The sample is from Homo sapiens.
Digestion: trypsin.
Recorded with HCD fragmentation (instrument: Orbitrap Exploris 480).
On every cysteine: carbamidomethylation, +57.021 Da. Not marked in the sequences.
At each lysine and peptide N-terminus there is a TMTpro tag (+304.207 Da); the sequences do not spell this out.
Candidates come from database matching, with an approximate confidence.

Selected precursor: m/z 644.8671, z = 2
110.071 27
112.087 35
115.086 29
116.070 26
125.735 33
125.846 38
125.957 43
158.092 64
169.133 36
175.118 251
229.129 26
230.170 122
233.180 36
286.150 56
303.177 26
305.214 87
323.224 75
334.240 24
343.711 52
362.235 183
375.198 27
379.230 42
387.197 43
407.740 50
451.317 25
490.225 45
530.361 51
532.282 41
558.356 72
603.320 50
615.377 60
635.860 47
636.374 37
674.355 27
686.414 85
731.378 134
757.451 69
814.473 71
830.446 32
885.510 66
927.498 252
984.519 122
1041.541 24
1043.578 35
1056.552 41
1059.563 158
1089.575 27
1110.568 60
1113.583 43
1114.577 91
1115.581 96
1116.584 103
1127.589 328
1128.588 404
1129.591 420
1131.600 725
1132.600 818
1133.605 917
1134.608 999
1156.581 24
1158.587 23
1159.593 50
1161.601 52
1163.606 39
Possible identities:
1. GPVGAAGATGAR, 99%
Mods: only the fixed ones; Molecular formula: C48[13C]7H94N16[15N]2O17; Calculated monoisotopic mass: 1287.7220 Da; Precursor error: -1.8 ppm; Share of listed intensity explained: 23%; Cleavages seen: 11 of 11; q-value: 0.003; Source protein: Collagen alpha-2(I) chain (COL1A2, P08123); Protein positions: 331-342; Species: Homo sapiens; Order not fixed by the main ion series: none
Peak annotations:
* 175.118 = y1 +R
* 303.177 = y3 +GA
* 532.282 = y6 +GAT
* 603.320 = y7 +A
* 674.355 = y8 +A
* 731.378 = y9 +G
* 830.446 = y10 +V
* 927.498 = y11 +P
* 362.235 = b1 +G
* 558.356 = b3 +PV
* 615.377 = b4 +G
* 686.414 = b5 +A
* 757.451 = b6 +A
* 814.473 = b7 +G
* 885.510 = b8 +A
* 1043.578 = b10 +TG
* 158.092 = y1-NH3
* 229.129 = y2-NH3
* 286.150 = y3-NH3
* 387.197 = y4-NH3
* 334.240 = a1
* 530.361 = a3
* 635.860 = precursor-H2O++
* 112.087 = immonium R-NH3
* 305.214 = intact tag